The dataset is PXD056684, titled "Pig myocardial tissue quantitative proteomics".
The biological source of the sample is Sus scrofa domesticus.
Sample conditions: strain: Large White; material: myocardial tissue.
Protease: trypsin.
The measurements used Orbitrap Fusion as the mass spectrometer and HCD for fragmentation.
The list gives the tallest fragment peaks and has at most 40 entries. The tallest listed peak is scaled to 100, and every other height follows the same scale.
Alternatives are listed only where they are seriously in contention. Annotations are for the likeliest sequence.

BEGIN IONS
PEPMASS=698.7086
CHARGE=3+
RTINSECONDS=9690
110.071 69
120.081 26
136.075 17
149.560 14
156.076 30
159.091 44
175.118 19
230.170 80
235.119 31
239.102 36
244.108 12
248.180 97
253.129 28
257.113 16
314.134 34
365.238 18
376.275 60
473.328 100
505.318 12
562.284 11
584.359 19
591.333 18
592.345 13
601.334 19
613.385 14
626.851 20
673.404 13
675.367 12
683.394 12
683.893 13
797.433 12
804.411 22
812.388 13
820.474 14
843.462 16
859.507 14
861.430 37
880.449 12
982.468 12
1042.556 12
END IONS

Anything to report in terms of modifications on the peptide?
Yes (a TMT 6/10/11-plex tag on the N-terminus, oxidation on M1 and a TMT 6/10/11-plex tag on K14).

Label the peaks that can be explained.
473.33 y2 | 230.17 cleaved tag | 376.28 y1 | 159.09 Imm-W | 861.43 b6 | 120.08 Imm-F | 804.41 b5 | 584.36 y3-H2O | 820.47 y5 | 673.40 y4 | 797.43 b6-CH4SO | 675.37 b4 | 562.28 b3

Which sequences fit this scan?
[+229.1629]-M[+15.9949]GQLEGWQVFAEPK[+229.1629] (prob. 0.99)

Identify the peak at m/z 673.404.
The peak at m/z 673.404 comes from y4, that is, the last 4 residues (AEPK), charge 1+.

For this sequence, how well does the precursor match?
By calculation the m/z is 698.7080, which means an error of +0.9 ppm.

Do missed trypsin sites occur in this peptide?
There are none.

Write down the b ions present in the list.
b3, b4, b5 and b6.